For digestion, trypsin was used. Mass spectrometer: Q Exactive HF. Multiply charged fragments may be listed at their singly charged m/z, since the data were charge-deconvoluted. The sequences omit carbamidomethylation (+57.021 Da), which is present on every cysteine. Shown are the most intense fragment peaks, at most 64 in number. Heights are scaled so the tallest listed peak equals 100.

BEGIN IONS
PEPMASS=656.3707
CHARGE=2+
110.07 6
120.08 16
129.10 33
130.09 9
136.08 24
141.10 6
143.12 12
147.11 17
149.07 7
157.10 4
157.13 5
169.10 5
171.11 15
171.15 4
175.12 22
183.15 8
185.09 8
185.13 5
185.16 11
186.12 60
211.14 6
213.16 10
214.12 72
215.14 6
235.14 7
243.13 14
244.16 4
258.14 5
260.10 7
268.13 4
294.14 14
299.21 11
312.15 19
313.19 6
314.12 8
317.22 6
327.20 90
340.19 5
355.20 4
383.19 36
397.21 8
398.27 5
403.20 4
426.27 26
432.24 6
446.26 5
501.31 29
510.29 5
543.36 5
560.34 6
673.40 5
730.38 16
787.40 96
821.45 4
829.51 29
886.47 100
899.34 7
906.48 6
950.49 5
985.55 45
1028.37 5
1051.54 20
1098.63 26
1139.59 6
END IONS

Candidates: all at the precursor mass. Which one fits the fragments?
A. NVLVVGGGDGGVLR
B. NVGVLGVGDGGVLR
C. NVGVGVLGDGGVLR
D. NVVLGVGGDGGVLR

Choice A, NVLVVGGGDGGVLR.

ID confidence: confident
Peak identities:
VG-CO internal: 129.10
VG internal: 157.10
y(1): 175.12
VL-CO internal: 185.16
a(2): 186.12
VL internal: 213.16
b(2): 214.12
a(3): 299.21
VVGG internal: 313.19
b(3): 327.20
a(4): 398.27
b(4): 426.27
y(5): 501.31
y(8): 730.38
y(9): 787.40
y(10): 886.47
y(11): 985.55
y(12): 1098.63